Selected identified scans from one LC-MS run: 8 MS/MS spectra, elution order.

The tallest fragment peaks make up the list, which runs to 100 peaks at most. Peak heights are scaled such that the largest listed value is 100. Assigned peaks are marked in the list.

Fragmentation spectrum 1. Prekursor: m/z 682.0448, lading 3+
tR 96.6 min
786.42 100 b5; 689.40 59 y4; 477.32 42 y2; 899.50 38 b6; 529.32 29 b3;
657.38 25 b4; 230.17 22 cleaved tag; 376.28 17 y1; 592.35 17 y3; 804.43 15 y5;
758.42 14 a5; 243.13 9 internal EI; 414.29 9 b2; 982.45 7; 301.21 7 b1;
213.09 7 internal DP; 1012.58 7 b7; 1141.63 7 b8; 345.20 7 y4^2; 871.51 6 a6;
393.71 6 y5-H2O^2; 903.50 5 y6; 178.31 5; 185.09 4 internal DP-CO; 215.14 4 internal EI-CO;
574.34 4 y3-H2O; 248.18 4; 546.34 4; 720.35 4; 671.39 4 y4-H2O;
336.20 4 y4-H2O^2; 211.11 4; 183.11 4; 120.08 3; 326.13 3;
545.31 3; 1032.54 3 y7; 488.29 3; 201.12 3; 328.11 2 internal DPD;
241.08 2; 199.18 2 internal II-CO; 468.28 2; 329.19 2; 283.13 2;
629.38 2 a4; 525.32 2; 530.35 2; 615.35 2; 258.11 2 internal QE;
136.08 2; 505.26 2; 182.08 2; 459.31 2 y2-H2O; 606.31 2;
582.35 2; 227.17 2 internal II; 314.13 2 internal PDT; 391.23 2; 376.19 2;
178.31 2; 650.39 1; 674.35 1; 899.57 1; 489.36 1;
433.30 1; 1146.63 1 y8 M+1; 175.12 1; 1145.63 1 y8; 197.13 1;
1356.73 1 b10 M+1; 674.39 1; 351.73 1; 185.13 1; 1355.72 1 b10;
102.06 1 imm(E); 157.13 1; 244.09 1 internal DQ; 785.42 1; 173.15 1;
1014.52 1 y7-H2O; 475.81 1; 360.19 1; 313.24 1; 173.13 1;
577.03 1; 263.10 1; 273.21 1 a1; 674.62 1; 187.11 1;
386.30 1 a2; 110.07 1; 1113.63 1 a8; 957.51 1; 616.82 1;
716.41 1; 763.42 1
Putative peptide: (tmt)-ALDQEIIEVDPDTK(tmt)
Estimated confidence: high, 99%
Mods: a TMT 6/10/11-plex tag on the N-terminus and a TMT 6/10/11-plex tag on K14 | Calculated monoisotopic mass: 2043.1141 Da | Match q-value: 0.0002 | From protein: Small ribosomal subunit protein eS17 (Rps17, P63276) | Species: Mus musculus | Precursor neutral mass: 2043.113 Da

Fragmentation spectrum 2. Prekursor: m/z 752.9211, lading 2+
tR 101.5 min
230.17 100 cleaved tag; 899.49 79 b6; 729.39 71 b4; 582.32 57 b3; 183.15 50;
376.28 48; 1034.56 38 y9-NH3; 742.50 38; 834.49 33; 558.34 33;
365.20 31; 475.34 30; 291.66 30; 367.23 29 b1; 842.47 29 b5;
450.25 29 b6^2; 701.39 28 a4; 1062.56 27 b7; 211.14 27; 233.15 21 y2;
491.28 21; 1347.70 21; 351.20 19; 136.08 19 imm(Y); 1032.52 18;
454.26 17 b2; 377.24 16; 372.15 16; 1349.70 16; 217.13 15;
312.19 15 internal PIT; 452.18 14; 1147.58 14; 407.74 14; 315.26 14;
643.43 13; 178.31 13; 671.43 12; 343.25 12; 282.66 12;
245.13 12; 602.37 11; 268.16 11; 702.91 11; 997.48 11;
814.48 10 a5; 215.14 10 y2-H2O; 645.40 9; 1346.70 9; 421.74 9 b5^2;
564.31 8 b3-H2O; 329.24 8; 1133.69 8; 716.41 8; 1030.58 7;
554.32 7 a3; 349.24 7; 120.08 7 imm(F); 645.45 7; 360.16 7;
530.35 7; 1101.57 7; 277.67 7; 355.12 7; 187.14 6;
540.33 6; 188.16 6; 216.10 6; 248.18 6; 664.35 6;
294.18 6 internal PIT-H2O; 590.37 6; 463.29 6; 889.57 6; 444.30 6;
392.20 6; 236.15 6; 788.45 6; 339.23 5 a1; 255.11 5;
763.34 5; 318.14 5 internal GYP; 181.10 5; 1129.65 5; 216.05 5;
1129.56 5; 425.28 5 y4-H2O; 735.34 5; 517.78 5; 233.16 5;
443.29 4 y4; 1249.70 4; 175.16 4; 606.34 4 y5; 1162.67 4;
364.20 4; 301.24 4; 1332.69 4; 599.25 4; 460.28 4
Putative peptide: (tmt)-HSQFIGYPITL
Estimated confidence: high, 99%
Mods: a TMT 6/10/11-plex tag on the N-terminus | Calculated monoisotopic mass: 1503.8289 Da | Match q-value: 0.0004 | Precursor neutral mass: 1503.828 Da

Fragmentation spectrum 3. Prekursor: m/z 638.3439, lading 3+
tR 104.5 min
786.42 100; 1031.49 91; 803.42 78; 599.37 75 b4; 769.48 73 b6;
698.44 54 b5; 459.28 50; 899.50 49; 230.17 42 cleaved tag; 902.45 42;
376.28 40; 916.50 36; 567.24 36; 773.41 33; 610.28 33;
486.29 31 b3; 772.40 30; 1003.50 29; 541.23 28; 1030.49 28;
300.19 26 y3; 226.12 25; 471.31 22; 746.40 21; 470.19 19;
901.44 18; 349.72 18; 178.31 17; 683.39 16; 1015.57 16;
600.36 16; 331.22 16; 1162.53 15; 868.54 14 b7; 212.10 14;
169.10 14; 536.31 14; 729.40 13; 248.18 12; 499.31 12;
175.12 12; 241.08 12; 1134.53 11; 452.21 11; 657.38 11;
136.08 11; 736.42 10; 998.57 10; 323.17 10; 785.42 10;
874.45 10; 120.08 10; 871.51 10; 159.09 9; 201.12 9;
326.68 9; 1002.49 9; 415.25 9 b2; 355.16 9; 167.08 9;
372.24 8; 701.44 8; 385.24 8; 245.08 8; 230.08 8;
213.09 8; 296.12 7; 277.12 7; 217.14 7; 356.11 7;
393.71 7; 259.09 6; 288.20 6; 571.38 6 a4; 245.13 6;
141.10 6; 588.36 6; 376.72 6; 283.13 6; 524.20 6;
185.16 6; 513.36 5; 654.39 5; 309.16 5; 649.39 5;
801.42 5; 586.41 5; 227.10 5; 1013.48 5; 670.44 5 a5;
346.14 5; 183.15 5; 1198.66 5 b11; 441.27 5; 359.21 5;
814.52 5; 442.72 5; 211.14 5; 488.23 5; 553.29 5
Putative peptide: (tmt)-QGAIVAVTGDGVNDSPAL
Estimated confidence: fairly high, 90%
Mods: a TMT 6/10/11-plex tag on the N-terminus | Calculated monoisotopic mass: 1912.0105 Da | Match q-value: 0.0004 | Precursor neutral mass: 1912.010 Da

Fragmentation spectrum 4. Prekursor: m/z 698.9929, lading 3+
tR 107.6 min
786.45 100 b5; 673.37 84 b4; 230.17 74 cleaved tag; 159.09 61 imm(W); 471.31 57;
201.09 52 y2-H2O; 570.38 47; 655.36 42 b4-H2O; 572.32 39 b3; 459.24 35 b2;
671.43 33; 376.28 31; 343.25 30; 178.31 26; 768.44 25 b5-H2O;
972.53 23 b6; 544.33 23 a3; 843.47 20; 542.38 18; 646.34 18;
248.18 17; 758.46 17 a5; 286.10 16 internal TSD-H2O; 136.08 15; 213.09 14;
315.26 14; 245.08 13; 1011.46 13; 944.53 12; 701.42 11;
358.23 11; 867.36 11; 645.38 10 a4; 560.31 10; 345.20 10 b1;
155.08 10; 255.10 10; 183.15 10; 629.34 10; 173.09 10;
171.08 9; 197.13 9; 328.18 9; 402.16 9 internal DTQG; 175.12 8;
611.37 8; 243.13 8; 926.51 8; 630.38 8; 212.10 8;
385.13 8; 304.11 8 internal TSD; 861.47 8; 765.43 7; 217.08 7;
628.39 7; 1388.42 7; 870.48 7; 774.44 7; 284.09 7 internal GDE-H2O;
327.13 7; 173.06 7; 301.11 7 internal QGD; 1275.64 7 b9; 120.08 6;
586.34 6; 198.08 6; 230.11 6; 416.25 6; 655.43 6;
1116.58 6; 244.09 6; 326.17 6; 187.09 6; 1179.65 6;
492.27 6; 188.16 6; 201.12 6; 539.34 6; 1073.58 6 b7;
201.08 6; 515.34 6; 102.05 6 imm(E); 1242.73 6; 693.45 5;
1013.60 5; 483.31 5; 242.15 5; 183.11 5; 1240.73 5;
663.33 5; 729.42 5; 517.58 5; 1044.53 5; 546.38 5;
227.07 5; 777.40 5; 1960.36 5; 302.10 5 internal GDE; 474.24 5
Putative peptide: (tmt)-DNLTLWTSDTQGDEAEA
Estimated confidence: high, 99%
Mods: a TMT 6/10/11-plex tag on the N-terminus | Calculated monoisotopic mass: 2093.9592 Da | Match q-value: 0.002 | From protein: 14-3-3 protein zeta/delta (Ywhaz, P63101) | Species: Mus musculus | Precursor neutral mass: 2093.957 Da

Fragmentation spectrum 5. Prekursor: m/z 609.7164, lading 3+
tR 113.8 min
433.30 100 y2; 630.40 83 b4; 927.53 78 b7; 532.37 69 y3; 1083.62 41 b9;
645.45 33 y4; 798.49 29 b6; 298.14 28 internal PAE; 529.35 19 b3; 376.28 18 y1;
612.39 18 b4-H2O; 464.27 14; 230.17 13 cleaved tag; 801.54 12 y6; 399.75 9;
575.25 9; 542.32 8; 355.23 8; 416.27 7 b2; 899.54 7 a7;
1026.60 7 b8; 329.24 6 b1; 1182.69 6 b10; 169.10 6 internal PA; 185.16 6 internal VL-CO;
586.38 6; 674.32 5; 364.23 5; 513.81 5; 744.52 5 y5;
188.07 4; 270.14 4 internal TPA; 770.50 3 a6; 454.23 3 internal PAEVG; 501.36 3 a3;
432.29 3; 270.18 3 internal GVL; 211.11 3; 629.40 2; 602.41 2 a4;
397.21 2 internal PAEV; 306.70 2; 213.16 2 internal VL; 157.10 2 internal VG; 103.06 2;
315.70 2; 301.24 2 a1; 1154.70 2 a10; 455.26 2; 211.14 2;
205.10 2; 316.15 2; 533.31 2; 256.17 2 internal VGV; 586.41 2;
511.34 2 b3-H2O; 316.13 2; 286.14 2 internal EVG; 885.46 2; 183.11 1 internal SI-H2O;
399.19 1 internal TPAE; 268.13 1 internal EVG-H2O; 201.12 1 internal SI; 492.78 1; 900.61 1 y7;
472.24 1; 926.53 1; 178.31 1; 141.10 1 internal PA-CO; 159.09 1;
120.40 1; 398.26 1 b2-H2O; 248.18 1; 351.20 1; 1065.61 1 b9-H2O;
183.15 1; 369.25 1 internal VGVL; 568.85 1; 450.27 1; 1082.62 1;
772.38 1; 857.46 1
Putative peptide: (tmt)-VSITPAEVGVLVGK(tmt)
Estimated confidence: high, 99%
Mods: a TMT 6/10/11-plex tag on the N-terminus and a TMT 6/10/11-plex tag on K14 | Calculated monoisotopic mass: 1826.1283 Da | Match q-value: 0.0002 | From protein: Profilin-1 (Pfn1, P62962) | Species: Mus musculus | Precursor neutral mass: 1826.127 Da

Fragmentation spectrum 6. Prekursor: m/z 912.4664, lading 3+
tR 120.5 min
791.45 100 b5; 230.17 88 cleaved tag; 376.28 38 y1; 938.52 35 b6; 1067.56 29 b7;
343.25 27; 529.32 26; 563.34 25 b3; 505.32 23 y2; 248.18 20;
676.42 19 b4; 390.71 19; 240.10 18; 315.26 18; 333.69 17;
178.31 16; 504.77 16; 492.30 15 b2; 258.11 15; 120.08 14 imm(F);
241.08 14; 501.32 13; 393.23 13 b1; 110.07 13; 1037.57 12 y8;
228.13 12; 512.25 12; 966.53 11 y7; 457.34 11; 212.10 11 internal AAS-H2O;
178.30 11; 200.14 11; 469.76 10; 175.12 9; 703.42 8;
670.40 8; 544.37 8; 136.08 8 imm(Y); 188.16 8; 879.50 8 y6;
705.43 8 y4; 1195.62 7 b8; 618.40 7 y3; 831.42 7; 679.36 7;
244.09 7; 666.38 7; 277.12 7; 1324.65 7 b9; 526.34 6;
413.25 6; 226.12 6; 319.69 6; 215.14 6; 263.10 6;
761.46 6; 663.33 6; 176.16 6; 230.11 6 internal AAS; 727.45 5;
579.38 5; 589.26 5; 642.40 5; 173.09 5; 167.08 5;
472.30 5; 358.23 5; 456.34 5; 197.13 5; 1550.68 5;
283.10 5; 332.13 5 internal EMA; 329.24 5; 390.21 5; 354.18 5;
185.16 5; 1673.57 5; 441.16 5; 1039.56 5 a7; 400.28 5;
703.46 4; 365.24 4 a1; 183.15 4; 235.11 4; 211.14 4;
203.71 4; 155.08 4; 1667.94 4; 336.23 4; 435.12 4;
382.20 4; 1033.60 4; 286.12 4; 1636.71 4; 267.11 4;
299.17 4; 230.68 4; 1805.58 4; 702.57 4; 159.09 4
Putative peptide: (tmt)-YVALDFEQEMATAASSSSLEK(tmt)
Estimated confidence: high, 99%
Mods: a TMT 6/10/11-plex tag on the N-terminus and a TMT 6/10/11-plex tag on K21 | Calculated monoisotopic mass: 2734.3777 Da | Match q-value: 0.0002 | Precursor neutral mass: 2734.377 Da

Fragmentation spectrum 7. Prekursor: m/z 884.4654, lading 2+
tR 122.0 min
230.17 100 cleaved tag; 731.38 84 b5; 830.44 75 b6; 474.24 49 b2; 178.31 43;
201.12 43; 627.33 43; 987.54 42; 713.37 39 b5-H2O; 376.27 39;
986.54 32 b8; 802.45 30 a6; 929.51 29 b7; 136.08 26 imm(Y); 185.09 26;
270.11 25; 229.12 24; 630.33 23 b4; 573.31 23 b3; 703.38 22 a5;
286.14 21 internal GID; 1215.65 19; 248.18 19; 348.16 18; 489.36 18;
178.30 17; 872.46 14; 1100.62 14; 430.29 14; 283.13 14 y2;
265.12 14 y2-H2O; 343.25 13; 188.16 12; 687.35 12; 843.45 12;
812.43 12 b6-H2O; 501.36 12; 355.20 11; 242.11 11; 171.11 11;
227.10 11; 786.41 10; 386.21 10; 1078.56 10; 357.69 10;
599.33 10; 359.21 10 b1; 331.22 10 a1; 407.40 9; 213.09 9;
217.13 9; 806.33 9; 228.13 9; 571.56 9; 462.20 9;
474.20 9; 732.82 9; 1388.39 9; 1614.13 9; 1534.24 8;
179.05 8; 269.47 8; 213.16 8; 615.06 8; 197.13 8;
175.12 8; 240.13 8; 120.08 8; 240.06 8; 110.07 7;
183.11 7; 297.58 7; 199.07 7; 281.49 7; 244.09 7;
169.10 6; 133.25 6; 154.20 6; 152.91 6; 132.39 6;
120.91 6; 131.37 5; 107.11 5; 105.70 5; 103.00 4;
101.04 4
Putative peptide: (tmt)-EDVGTVVGIDLGTTY
Estimated confidence: high, 99%
Mods: a TMT 6/10/11-plex tag on the N-terminus | Calculated monoisotopic mass: 1766.9141 Da | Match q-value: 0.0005 | From protein: Endoplasmic reticulum chaperone BiP (Hspa5, P20029) | Species: Mus musculus | Precursor neutral mass: 1766.916 Da

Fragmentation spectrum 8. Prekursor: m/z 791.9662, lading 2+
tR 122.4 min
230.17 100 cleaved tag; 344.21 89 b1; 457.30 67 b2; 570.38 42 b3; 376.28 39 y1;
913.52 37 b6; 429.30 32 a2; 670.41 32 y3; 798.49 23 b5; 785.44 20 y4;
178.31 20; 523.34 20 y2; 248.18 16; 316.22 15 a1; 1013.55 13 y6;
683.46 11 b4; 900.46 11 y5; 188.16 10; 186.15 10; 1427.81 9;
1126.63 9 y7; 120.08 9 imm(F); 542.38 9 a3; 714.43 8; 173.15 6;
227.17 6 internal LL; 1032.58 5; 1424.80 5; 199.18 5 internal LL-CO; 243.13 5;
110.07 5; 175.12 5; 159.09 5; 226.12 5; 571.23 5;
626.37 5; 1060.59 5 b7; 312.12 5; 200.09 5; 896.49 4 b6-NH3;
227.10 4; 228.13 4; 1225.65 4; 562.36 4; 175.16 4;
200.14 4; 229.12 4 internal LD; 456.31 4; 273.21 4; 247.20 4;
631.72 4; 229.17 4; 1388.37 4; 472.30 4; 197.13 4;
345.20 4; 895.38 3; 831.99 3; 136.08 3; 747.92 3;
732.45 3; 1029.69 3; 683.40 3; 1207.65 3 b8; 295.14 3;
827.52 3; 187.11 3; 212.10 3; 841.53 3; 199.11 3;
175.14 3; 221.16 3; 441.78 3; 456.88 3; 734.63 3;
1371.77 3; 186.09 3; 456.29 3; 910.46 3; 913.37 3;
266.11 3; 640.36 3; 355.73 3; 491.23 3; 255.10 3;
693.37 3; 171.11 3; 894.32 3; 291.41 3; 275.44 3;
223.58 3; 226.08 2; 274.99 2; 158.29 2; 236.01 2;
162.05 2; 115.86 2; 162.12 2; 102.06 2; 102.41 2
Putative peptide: (tmt)-NLLLDDFFK(tmt)
Estimated confidence: high, 99%
Mods: a TMT 6/10/11-plex tag on the N-terminus and a TMT 6/10/11-plex tag on K9 | Calculated monoisotopic mass: 1581.9172 Da | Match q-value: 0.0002 | From protein: 6-phosphogluconate dehydrogenase, decarboxylating (Pgd, Q9DCD0) | Species: Mus musculus | Precursor neutral mass: 1581.918 Da

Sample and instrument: Taxon: Mus musculus. Sample conditions: material: jejunal tissue. The digesting enzyme was trypsin. Fragmentation was carried out by HCD, with Orbitrap Fusion Lumos as the instrument.